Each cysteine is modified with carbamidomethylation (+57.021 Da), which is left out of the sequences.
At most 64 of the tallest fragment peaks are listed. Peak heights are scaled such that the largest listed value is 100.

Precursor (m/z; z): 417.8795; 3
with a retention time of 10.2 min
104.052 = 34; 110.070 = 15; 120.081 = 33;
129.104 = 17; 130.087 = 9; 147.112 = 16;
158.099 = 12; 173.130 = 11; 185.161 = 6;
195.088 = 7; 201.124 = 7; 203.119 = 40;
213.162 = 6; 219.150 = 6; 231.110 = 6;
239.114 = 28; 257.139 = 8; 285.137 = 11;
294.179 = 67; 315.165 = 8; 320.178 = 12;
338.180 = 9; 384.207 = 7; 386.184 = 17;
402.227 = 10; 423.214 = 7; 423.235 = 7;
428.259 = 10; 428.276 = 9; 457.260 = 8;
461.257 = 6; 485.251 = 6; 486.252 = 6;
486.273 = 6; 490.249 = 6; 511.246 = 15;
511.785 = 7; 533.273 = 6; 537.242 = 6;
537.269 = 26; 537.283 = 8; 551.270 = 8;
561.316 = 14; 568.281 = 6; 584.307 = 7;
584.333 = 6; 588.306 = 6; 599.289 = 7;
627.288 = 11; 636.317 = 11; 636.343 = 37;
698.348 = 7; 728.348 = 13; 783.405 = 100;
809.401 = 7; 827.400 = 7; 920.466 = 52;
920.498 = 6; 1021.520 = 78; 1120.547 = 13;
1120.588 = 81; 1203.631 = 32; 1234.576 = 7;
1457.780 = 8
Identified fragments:
104.052: imm(M)
110.070: imm(H)
120.081: imm(F)
129.104: y(1)-H2O
130.087: y(1)-NH3
147.112: y(1)
173.130: VT-CO internal
201.124: VT internal
203.119: a(2)
239.114: TH internal
257.139: HF-CO internal
285.137: HF internal
294.179: y(2)
384.207: HFV internal
386.184: THF internal
485.251: VTHF internal
537.269: y(4)
636.343: y(5)
783.405: y(6)
920.466: y(7)
1021.520: y(8)
1120.588: y(9)
Suggested sequence: MVTHFVNEFK
ID confidence: 99%
Alternative assignments: -
Mods: none; Chemical formula: C58H86N14O15S; Calculated mass: 1250.6118 Da; Precursor mass error: +3.9 ppm; Order taken from the database: N7-E8

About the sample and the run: The sample under study is from Strongyloides stercoralis. The sample: material: infective third-stage larvae (iL3); time: 3 days agar plate culture; extract: RapiGest SF in TEAB lysate, tryptic digest. Protein digestion was performed with trypsin. Measurements were performed with TripleTOF 5600 as the instrument.